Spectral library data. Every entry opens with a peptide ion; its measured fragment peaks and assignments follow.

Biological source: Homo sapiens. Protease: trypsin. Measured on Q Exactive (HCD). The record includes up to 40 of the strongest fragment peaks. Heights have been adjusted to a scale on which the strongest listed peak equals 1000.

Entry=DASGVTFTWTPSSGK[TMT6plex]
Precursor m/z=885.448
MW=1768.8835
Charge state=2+
| ProductMz | RelativeIntensity | assignment |
| ---: | ---: | ---: |
| 120.081 | 73 | immonium F |
| 159.077 | 32 | a2 |
| 159.092 | 52 | immonium W |
| 187.071 | 73 | b2 |
| 201.123 | 27 | int VT |
| 213.123 | 25 |  |
| 221.128 | 45 | int TF-CO |
| 226.082 | 26 |  |
| 230.170 | 178 | whole tag |
| 241.118 | 32 |  |
| 244.129 | 26 | int SGV |
| 248.181 | 115 |  |
| 249.123 | 70 | int TF |
| 256.093 | 38 | b3-H2O |
| 258.145 | 40 | int GVT |
| 288.134 | 36 | int TW |
| 313.115 | 138 | b4-H2O |
| 327.166 | 39 |  |
| 331.125 | 87 | b4 |
| 332.160 | 40 |  |
| 345.177 | 26 | int SGVT |
| 376.276 | 102 | y1 |
| 402.198 | 56 | a5 |
| 414.162 | 24 |  |
| 430.193 | 34 | b5 |
| 433.297 | 115 | y2 |
| 513.232 | 38 | b6-H2O |
| 520.330 | 125 | y3 |
| 531.242 | 27 | b6 |
| 607.363 | 95 | y4 |
| 686.407 | 31 | y5-H2O |
| 703.412 | 48 |  |
| 704.414 | 1000 | y5 |
| 761.436 | 72 |  |
| 787.451 | 29 | y6-H2O |
| 805.462 | 318 | y6 |
| 991.542 | 158 | y7 |
| 1092.588 | 133 | y8 |
| 1239.662 | 46 | y9 |
| 1340.709 | 55 | y10 |
How sure: firm

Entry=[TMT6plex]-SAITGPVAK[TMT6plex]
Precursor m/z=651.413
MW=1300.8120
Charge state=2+
| ProductMz | RelativeIntensity | assignment |
| ---: | ---: | ---: |
| 136.076 | 160 |  |
| 158.092 | 52 |  |
| 173.149 | 137 |  |
| 175.119 | 209 |  |
| 226.119 | 47 |  |
| 229.167 | 61 |  |
| 230.170 | 1000 | whole tag |
| 248.181 | 451 |  |
| 273.212 | 107 |  |
| 289.207 | 111 | a1 |
| 296.150 | 46 |  |
| 317.202 | 244 | b1 |
| 324.145 | 57 |  |
| 345.197 | 43 |  |
| 359.027 | 57 |  |
| 360.244 | 109 | a2 |
| 376.275 | 506 | y1 |
| 388.239 | 467 | b2 |
| 446.744 | 39 |  |
| 447.311 | 266 | y2 |
| 473.329 | 169 | a3 |
| 482.264 | 89 |  |
| 501.323 | 361 | b3 |
| 545.339 | 45 |  |
| 546.382 | 39 | y3 |
| 602.372 | 198 | b4 |
| 627.349 | 42 |  |
| 643.432 | 247 | y4 |
| 659.394 | 188 | b5 |
| 700.456 | 292 | y5 |
| 801.502 | 342 | y6 |
| 827.519 | 51 | a7 |
| 855.511 | 96 | b7 |
| 914.588 | 107 | y7 |
| 926.552 | 102 | b8 |
| 958.462 | 45 |  |
| 1072.659 | 45 |  |
| 1143.684 | 45 |  |
| 1144.693 | 134 |  |
| 1146.705 | 380 |  |
How sure: firm

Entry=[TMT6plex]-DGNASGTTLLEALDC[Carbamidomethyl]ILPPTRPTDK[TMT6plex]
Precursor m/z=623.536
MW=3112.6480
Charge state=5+
| ProductMz | RelativeIntensity | assignment |
| ---: | ---: | ---: |
| 215.139 | 48 | int TL |
| 230.170 | 103 | whole tag |
| 243.134 | 82 | int LE |
| 276.065 | 50 | int DC[Carbamidomethyl] |
| 298.140 | 49 |  |
| 314.171 | 50 | int LEA |
| 320.150 | 36 |  |
| 328.663 | 46 |  |
| 357.174 | 49 |  |
| 376.276 | 177 | y1 |
| 380.890 | 50 | y8+++ |
| 389.148 | 56 | int LDC[Carbamidomethyl] |
| 449.217 | 215 |  |
| 452.261 | 42 | int PPTR |
| 458.222 | 159 |  |
| 491.761 | 50 |  |
| 505.760 | 54 |  |
| 514.765 | 128 |  |
| 516.262 | 141 | b3 |
| 522.306 | 218 | y7++ |
| 559.304 | 48 | a4 |
| 562.320 | 98 | y8-NH3++ |
| 570.832 | 1000 | y8++ |
| 587.299 | 131 | b4 |
| 627.374 | 228 | y9++ |
| 674.331 | 104 | b5 |
| 683.916 | 59 | y10++ |
| 689.404 | 111 | y4 |
| 731.353 | 119 | b6 |
| 763.931 | 62 | y11++ |
| 765.389 | 70 |  |
| 814.389 | 56 | b7-H2O |
| 821.447 | 47 | y12++ |
| 821.946 | 51 | y12++ iso1 |
| 832.402 | 47 | b7 |
| 915.437 | 127 | b8-H2O |
| 933.447 | 86 | b8 |
| 983.530 | 43 |  |
| 986.537 | 37 |  |
| 1046.532 | 84 | b9 |
How sure: firm